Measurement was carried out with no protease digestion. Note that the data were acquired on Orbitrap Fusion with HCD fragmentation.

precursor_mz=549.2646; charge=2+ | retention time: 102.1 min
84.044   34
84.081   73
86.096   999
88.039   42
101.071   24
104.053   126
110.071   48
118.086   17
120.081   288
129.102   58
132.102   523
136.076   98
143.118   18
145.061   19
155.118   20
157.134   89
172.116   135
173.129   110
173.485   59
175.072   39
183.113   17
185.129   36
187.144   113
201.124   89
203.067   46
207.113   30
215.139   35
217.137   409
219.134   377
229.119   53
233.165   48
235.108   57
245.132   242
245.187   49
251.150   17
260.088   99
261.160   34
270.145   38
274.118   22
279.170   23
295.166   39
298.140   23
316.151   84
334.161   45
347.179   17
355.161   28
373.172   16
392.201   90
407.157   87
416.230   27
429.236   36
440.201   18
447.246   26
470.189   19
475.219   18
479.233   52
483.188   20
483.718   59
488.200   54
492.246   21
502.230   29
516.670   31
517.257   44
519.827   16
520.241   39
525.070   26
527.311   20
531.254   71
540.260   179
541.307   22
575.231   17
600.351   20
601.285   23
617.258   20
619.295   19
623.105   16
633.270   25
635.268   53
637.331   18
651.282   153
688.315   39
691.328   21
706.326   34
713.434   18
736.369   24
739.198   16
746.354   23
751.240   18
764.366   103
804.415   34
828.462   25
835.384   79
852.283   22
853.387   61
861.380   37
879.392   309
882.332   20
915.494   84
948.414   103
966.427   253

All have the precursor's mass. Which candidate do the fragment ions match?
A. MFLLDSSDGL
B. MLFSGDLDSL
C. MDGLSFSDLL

Option B: MLFSGDLDSL.

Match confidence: 99%
Fragment ions:
mz,ion
132.102,y1
219.134,y2
334.161,y3
447.246,y4
619.295,y6
706.326,y7
853.387,y8
245.132,b2
392.201,b3
479.233,b4
651.282,b6
764.366,b7
879.392,b8
966.427,b9
201.124,y2-18
316.151,y3-18
429.236,y4-18
601.285,y6-18
688.315,y7-18
835.384,y8-18
633.270,b6-18
746.354,b7-18
861.380,b8-18
948.414,b9-18
217.137,a2
736.369,a7
540.260,prec-18^2
145.061,int(SG)
175.072,int(DS-28)
203.067,int(DS)
207.113,int(FS-28)
229.119,int(DL)
233.165,int(LF-28)
235.108,int(FS)
260.088,int(SGD)
261.160,int(LF)
373.172,int(SGDL)
407.157,int(FSGD)
86.096,imm(L/I)
88.039,imm(D)
104.053,imm(M)
120.081,imm(F)